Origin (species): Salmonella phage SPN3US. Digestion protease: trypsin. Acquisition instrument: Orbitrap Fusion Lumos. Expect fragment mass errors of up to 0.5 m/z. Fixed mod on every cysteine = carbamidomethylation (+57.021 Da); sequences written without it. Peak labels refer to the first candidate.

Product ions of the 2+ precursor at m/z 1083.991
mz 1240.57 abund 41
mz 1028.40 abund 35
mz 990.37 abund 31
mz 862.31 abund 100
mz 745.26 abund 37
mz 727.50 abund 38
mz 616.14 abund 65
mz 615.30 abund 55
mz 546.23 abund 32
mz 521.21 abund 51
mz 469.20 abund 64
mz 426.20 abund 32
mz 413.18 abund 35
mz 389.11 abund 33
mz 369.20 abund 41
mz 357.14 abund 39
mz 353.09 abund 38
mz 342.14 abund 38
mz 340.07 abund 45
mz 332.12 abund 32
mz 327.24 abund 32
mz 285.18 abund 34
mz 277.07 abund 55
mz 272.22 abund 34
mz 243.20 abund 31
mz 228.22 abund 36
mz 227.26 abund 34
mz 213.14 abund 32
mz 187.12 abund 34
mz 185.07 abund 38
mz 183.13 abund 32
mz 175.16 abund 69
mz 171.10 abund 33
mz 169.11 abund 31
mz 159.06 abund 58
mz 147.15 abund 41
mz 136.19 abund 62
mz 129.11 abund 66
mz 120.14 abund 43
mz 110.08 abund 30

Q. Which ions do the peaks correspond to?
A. y1 +K = 147.15, y4 +WGM = 521.21, y7 +PED = 862.31, y8 +K = 990.37, y17^2 = 1028.40, b3 +[-17.0265]-QDL = 340.07, b4 +E = 469.20, b5 +M[+15.9949] = 616.14, b6 +E = 745.26, y1-H2O = 129.11, imm(F) = 120.14, imm(W) = 159.06

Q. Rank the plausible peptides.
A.
  [-17.0265]-QDLEM[+15.9949]EALTFKPEDWGMK [confident]

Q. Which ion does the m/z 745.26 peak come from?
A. Peak at m/z 745.26, assigned b6: the first 6 residues (QDLEME), charge 1+.

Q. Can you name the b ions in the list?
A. b3, b4, b5 and b6.

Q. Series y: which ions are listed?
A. y1, y4, y7, y8 and y17.

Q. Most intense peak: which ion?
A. The ion at m/z 862.31 is y7, corresponding to the last 7 residues (PEDWGMK), charge 1+.